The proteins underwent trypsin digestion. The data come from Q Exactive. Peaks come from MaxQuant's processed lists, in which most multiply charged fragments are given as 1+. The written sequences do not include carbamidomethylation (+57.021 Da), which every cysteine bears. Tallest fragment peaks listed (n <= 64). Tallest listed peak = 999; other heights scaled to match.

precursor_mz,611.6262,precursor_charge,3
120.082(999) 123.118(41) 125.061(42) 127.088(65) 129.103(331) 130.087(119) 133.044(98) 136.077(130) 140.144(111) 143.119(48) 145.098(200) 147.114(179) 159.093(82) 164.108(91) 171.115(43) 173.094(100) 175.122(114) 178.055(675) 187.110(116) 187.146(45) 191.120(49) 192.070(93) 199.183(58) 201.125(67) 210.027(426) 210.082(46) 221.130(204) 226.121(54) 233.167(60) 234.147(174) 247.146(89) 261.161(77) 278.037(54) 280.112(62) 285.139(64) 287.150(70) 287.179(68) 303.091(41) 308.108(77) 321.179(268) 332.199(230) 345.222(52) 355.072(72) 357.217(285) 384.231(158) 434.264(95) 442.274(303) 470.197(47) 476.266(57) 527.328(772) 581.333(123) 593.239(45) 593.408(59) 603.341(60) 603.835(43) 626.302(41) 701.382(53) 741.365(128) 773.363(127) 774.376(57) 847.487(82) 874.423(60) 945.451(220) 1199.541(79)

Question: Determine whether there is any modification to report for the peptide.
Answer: No, nothing to report.

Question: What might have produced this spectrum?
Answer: ATFRPQEDFCFLSSK
Match probability: 99%

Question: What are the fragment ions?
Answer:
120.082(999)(imm F) 123.118(41)(?) 125.061(42)(?) 127.088(65)(?) 129.103(331)(y1-H2O) 130.087(119)(y1-NH3) 133.044(98)(imm C(cam)) 136.077(130)(?) 140.144(111)(?) 143.119(48)(?) 145.098(200)(a2) 147.114(179)(y1) 159.093(82)(?) 164.108(91)(?) 171.115(43)(?) 173.094(100)(b2) 175.122(114)(?) 178.055(675)(?) 187.110(116)(?) 187.146(45)(?) 191.120(49)(?) 192.070(93)(?) 199.183(58)(?) 201.125(67)(?) 210.027(426)(?) 210.082(46)(?) 221.130(204)(?) 226.121(54)(?) 233.167(60)(?) 234.147(174)(y2) 247.146(89)(?) 261.161(77)(?) 278.037(54)(?) 280.112(62)(?) 285.139(64)(?) 287.150(70)(?) 287.179(68)(?) 303.091(41)(?) 308.108(77)(?) 321.179(268)(y3) 332.199(230)(?) 345.222(52)(?) 355.072(72)(?) 357.217(285)(?) 384.231(158)(?) 434.264(95)(y4) 442.274(303)(?) 470.197(47)(?) 476.266(57)(b4) 527.328(772)(?) 581.333(123)(y5) 593.239(45)(?) 593.408(59)(?) 603.341(60)(?) 603.835(43)(?) 626.302(41)(?) 701.382(53)(b6) 741.365(128)(y6) 773.363(127)(?) 774.376(57)(?) 847.487(82)(?) 874.423(60)(?) 945.451(220)(b8) 1199.541(79)(?)